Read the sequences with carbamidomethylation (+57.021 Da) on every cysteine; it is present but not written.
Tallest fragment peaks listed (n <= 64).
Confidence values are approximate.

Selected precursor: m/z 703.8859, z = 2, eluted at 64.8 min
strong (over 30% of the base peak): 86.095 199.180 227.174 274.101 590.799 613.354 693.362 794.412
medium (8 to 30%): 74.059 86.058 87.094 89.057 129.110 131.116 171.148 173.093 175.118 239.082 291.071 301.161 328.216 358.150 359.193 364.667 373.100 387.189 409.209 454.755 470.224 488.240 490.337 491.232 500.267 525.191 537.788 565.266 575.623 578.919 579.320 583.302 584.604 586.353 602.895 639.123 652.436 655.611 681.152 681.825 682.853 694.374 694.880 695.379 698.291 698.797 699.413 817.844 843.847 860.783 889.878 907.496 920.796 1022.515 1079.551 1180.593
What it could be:
* LLTGDITGGGLAYR | firm, 99%
Mods: none
Molecular formula: C62H103N17O20
Theoretical neutral mass: 1405.7565 Da
Error: +0.5 ppm
Explained intensity: 53%
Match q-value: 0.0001
Residues whose order the peaks leave open: G10-Y13
Peak assignments:
Imm-T 74.059
Imm-L/I 86.095
y1 175.118
a2 199.180
b2 227.174
int(TGD) 274.101
b5 500.267
y5 579.320
y12++ 590.799
b6 613.354
y7 693.362
prec-H2O++ 694.880
prec-NH3++ 695.379
y8 794.412
y9 907.496
y10 1022.515
y11 1079.551
y12 1180.593

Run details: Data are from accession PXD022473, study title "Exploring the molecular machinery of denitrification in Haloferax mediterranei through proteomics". Organism: Haloferax mediterranei ATCC 33500. Sample conditions: strain: R-4 (ATCC 33500); material: membrane fraction (detergent micelles); genotype: wild type; treatment: anaerobic with 50 mM nitrate (denitrifying); time: 6 days anaerobic incubation; medium: 20% salt water with 0.5% yeast extract; extract: Triton X-100 solubilised membrane proteins; method: reversed-phase peptide LC, positive ESI QTOF, Auto MS/MS. Cleaved with trypsin. Fragmentation = CID.